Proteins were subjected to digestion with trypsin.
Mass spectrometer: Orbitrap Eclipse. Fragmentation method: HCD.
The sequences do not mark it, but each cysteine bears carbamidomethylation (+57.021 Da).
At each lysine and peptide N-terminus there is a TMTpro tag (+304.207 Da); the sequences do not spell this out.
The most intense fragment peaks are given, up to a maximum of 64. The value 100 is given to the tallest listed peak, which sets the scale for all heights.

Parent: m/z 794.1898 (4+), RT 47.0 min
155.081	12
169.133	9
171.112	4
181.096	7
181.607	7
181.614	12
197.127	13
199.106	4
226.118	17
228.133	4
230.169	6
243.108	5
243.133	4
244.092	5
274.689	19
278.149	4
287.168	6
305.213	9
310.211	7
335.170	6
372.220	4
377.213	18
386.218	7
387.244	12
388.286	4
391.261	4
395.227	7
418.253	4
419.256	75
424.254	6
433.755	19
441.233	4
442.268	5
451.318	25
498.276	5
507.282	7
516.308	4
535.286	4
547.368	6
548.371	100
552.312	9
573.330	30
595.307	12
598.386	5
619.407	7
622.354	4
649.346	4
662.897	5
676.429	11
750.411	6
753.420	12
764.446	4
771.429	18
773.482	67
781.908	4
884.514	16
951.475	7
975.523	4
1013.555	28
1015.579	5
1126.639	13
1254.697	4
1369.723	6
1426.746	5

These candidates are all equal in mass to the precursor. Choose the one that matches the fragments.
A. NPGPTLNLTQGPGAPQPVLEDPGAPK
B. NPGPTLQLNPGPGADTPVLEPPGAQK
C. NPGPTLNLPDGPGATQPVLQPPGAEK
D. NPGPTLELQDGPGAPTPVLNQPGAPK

Best fit: D
The b and y ion matches total 13 for A, 6 for B, 6 for C and 20 for D.

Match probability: 99%
Fragment assignments:
548.371 → y2
419.256 → b1
773.482 → y5
573.330 → b3
1013.555 → b7
451.318 → y1
274.689 → y2++
771.429 → b5
226.118 → int QP
884.514 → b6
1126.639 → b8
197.127 → int PV
753.420 → b5-H2O
595.307 → int PGPTLE
155.081 → int PG
387.244 → y5++
676.429 → y4
305.213 → cleaved tag
169.133 → int PV-CO
552.312 → int PVLNQ
395.227 → int PTPV
310.211 → y3++
181.096 → int PT-H2O
619.407 → y3
424.254 → int PVLN
1369.723 → b10
1015.579 → y7
1426.746 → b11
243.108 → int NQ
244.092 → int QD
662.897 → y10++
199.106 → int PT
441.233 → int PTLE
243.133 → int LE
171.112 → int PT-CO
1254.697 → b9
516.308 → b2
391.261 → a1
622.354 → int PTPVLN
228.133 → int LN